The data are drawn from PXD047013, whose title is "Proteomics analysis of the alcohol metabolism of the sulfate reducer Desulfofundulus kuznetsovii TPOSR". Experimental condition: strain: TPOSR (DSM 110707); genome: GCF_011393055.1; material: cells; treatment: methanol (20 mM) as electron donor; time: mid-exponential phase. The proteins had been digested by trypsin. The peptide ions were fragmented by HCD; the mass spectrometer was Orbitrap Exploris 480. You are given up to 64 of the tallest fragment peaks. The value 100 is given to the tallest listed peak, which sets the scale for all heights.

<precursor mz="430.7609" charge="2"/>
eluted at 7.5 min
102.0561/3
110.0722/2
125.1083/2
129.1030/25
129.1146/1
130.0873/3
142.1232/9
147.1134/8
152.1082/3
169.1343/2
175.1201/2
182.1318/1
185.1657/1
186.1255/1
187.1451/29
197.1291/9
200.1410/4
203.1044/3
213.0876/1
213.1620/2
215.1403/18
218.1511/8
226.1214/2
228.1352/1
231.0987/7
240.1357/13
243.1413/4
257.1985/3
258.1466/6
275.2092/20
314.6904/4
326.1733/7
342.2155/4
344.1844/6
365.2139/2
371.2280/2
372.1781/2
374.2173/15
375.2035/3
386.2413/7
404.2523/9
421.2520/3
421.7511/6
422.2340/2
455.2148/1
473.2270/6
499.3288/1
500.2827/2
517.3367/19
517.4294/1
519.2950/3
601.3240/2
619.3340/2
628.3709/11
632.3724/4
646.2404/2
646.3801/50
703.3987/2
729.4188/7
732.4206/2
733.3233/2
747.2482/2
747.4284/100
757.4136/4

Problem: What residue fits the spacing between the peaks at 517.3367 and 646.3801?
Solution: Gap: 129.0434 | Match: glutamate (E) | Residue mass: 129.0426

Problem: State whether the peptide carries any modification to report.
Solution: Negative.

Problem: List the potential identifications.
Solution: LTELEKK
Confidence: very strong, 99%

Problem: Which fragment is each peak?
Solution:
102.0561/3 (E immonium)
110.0722/2 (unassigned)
125.1083/2 (unassigned)
129.1030/25 (y1-H2O)
129.1146/1 (unassigned)
130.0873/3 (y1-NH3)
142.1232/9 (unassigned)
147.1134/8 (y1)
152.1082/3 (unassigned)
169.1343/2 (unassigned)
175.1201/2 (unassigned)
182.1318/1 (unassigned)
185.1657/1 (unassigned)
186.1255/1 (unassigned)
187.1451/29 (a2)
197.1291/9 (b2-H2O)
200.1410/4 (unassigned)
203.1044/3 (TE-CO internal)
213.0876/1 (TE-H2O internal)
213.1620/2 (unassigned)
215.1403/18 (b2)
218.1511/8 (unassigned)
226.1214/2 (unassigned)
228.1352/1 (unassigned)
231.0987/7 (TE internal)
240.1357/13 (EK-H2O internal)
243.1413/4 (unassigned)
257.1985/3 (y2-H2O)
258.1466/6 (EK internal)
275.2092/20 (y2)
314.6904/4 (y5-H2O++)
326.1733/7 (b3-H2O)
342.2155/4 (unassigned)
344.1844/6 (b3)
365.2139/2 (y6-H2O++)
371.2280/2 (LEK internal)
372.1781/2 (ELE internal)
374.2173/15 (y6++)
375.2035/3 (unassigned)
386.2413/7 (y3-H2O)
404.2523/9 (y3)
421.2520/3 (unassigned)
421.7511/6 (precursor-H2O++)
422.2340/2 (unassigned)
455.2148/1 (unassigned)
473.2270/6 (TELE internal)
499.3288/1 (y4-H2O)
500.2827/2 (unassigned)
517.3367/19 (y4)
517.4294/1 (unassigned)
519.2950/3 (unassigned)
601.3240/2 (unassigned)
619.3340/2 (unassigned)
628.3709/11 (y5-H2O)
632.3724/4 (unassigned)
646.2404/2 (unassigned)
646.3801/50 (y5)
703.3987/2 (unassigned)
729.4188/7 (y6-H2O)
732.4206/2 (unassigned)
733.3233/2 (unassigned)
747.2482/2 (unassigned)
747.4284/100 (y6)
757.4136/4 (unassigned)